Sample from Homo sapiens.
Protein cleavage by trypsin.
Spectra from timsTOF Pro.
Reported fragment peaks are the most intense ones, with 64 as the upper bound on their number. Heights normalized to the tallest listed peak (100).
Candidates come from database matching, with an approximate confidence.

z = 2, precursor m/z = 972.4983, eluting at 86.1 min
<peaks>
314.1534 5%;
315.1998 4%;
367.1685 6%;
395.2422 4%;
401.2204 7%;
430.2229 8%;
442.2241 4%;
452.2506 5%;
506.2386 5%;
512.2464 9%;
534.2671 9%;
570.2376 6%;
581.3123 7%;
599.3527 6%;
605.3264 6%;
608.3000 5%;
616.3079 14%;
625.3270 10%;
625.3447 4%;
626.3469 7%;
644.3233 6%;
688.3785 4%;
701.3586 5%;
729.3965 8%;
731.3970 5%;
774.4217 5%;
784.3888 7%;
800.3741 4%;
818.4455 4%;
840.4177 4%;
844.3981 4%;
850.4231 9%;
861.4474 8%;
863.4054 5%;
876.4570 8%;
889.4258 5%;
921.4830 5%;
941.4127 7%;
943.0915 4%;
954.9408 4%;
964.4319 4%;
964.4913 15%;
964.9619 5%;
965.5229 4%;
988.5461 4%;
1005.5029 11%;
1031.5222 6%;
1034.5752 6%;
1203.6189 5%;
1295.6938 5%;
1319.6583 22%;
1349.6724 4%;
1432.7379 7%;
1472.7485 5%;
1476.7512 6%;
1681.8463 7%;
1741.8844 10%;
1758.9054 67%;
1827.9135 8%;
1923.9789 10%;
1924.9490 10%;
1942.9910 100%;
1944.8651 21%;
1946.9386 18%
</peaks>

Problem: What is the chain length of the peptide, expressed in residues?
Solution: The peptide has 17 residues.

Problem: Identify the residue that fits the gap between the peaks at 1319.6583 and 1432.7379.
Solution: It works out to 113.0796, which fits leucine or isoleucine (L/I) (residue mass 113.0841).

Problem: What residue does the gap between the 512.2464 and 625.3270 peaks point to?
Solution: Between the peaks lies a gap of 113.0806, matching leucine or isoleucine (L/I), for which the residue mass is 113.0841.

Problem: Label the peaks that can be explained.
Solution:
ion	m/z
y3	315.1998
y4	430.2229
y5	616.3079
y6	729.3965
y7	876.4570
y8	1005.5029
y11	1319.6583
y12	1432.7379
y15	1758.9054
b5	512.2464
b6	625.3270
b8	840.4177
y15-NH3	1741.8844
b6-NH3	608.3000
b9-H2O	921.4830

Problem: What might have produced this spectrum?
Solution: ANPTQLNTVEFLWDPAK (almost certain)

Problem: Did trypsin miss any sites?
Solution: No.

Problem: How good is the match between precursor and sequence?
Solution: The computed m/z is 972.4967; the error is therefore +1.6 ppm.